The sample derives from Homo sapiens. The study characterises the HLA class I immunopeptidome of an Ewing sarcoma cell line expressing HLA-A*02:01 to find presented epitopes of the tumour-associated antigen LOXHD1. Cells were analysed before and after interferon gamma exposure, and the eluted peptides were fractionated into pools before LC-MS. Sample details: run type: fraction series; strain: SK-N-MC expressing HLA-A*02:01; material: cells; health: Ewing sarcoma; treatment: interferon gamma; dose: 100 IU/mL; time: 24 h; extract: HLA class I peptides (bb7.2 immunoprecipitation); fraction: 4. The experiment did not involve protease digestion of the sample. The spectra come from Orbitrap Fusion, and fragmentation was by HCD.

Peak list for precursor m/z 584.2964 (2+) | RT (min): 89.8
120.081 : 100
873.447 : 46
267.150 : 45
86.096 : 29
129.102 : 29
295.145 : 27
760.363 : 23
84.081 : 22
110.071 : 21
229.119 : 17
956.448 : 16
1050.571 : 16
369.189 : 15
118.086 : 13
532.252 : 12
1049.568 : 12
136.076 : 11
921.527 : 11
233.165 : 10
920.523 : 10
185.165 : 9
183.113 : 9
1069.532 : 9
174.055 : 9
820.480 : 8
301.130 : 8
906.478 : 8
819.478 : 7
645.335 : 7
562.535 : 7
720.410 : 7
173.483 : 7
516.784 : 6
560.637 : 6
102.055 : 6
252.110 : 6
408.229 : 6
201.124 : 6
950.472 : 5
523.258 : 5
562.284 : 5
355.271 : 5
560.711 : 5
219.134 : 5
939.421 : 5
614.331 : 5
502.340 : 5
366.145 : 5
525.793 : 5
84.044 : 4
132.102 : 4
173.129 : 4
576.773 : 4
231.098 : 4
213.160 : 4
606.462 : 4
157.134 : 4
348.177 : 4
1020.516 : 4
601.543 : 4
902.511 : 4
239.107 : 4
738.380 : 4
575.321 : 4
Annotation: 118.086 is y1 +V, 369.189 is y3 +HN, 532.252 is y4 +Y, 645.335 is y5 +I, 760.363 is y6 +D, 873.447 is y7 +L, 1020.516 is y8 +F, 295.145 is b2 +FF, 408.229 is b3 +L, 523.258 is b4 +D, 267.150 is a2, 201.124 is LD-CO internal, 229.119 is LD internal, 252.110 is HN internal, 301.130 is YH internal, 86.096 is immonium L/I, 110.071 is immonium H, 120.081 is immonium F, 136.076 is immonium Y
Best match: FFLDIYHNV
How sure: 99%
Could also be: none close
Precursor error: +1.9 ppm
Bond coverage: 7 of 8
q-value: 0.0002
Stretches of unproven order: H7-N8